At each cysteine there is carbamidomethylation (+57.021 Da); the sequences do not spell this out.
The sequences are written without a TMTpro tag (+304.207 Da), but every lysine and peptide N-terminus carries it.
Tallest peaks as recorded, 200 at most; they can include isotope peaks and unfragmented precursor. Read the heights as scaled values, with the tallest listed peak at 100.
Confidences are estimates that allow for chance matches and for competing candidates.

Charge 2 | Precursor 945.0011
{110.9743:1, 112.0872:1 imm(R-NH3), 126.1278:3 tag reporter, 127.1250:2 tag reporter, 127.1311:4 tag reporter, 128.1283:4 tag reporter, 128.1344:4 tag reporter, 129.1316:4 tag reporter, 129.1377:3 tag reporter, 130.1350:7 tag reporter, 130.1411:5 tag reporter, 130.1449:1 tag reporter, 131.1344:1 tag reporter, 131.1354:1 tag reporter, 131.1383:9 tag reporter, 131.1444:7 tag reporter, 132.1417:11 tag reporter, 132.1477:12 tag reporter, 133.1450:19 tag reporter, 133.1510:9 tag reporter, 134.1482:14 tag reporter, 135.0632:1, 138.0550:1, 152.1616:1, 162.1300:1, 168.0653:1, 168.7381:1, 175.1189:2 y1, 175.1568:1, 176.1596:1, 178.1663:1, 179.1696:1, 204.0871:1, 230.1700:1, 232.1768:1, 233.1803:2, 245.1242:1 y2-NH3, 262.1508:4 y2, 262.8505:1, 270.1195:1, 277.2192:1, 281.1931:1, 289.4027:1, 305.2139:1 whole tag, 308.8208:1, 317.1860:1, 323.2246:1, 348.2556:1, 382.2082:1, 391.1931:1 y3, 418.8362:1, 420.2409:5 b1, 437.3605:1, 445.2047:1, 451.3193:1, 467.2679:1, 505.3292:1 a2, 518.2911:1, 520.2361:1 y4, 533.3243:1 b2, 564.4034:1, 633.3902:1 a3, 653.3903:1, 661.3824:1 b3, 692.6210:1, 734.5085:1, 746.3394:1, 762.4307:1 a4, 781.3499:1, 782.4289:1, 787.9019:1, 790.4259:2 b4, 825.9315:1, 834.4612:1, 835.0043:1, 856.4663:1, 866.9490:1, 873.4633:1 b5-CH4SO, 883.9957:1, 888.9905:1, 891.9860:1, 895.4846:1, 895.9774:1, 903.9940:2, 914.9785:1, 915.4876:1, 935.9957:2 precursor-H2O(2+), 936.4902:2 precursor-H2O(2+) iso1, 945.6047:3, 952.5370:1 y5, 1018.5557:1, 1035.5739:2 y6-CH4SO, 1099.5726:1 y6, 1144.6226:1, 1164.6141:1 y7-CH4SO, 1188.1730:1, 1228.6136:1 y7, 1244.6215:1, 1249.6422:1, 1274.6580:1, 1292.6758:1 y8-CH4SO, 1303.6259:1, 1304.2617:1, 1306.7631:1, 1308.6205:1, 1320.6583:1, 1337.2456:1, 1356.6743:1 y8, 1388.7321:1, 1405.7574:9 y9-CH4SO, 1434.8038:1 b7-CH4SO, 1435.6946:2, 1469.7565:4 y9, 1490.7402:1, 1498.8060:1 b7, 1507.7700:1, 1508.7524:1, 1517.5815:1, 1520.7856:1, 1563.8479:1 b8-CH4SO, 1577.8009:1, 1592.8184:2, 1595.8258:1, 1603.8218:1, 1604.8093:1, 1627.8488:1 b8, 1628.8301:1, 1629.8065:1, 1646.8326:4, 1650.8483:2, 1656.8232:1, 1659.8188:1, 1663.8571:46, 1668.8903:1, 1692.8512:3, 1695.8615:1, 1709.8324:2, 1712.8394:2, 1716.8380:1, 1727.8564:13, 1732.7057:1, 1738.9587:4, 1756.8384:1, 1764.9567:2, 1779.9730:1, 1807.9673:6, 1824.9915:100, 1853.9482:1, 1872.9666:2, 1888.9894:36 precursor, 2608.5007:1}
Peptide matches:
#1 DLQEM(ox)KEESR, probability 90%
Bonds covered: 9 of 9
Protein match: Solute carrier family 2, facilitated glucose transporter member 1 (SLC2A1, A0A9F2R9L3)
Residues: 253-262
Neutral mass: 1887.988 Da

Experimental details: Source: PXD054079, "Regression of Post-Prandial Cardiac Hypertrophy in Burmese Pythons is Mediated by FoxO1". The sample was prepared from Python bivittatus. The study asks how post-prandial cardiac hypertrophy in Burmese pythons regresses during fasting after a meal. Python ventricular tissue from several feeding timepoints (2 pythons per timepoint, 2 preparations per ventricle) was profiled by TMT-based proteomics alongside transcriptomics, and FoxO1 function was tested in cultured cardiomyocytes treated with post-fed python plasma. Conditions of this sample: material: heart ventricle tissue; mixed: pooled feeding timepoints (TMT multiplex). Digestion of the proteins employed trypsin. MS instrument: Q Exactive HF-X. The peak lists were processed by MaxQuant, which moves fragments of known charge to their 1+ m/z.